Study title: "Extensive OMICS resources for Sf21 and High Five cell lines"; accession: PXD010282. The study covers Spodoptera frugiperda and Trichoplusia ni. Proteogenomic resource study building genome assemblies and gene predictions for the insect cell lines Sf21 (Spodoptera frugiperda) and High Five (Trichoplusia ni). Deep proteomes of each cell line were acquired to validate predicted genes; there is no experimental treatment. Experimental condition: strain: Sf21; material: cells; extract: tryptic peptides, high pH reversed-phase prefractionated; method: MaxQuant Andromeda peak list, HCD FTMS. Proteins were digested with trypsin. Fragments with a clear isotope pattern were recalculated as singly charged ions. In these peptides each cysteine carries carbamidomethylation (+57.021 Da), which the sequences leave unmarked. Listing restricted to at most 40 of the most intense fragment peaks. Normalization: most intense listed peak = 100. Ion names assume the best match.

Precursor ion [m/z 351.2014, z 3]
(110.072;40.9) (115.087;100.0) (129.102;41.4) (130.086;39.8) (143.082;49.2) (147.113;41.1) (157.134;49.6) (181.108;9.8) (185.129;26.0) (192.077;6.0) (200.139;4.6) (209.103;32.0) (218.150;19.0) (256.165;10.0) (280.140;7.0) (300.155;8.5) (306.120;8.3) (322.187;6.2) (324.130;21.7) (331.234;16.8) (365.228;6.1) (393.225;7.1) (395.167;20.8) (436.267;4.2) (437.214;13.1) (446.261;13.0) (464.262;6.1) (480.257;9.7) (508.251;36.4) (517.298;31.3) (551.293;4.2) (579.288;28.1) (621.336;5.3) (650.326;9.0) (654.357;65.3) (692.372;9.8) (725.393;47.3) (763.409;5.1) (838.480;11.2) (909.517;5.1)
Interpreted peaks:
mz,ion
147.113,y1
218.150,y2
331.234,y3
446.261,y4
517.298,y5
654.357,y6
725.393,y7
838.480,y8
909.517,y9
143.082,b2
129.102,y1-H2O
130.086,y1-NH3
200.139,y2-H2O
115.087,a2
157.134,int(AL-CO)
181.108,int(AH-CO)
185.129,int(AL)
209.103,int(AH)
256.165,int(AAL)
280.140,int(AHA)
300.155,int(ADL)
322.187,int(LAH)
324.130,int(HAD)
393.225,int(ALAH)
395.167,int(AHAD)
437.214,int(HADL)
110.072,immonium H
Assignment: AAALAHADLAK (99%)
Mods: none
Elemental formula: C46H78N14O14
Mass error: +0.2 ppm
Intensity explained: 84%
Bonds covered: 9 of 10
Residues the ladder does not order: none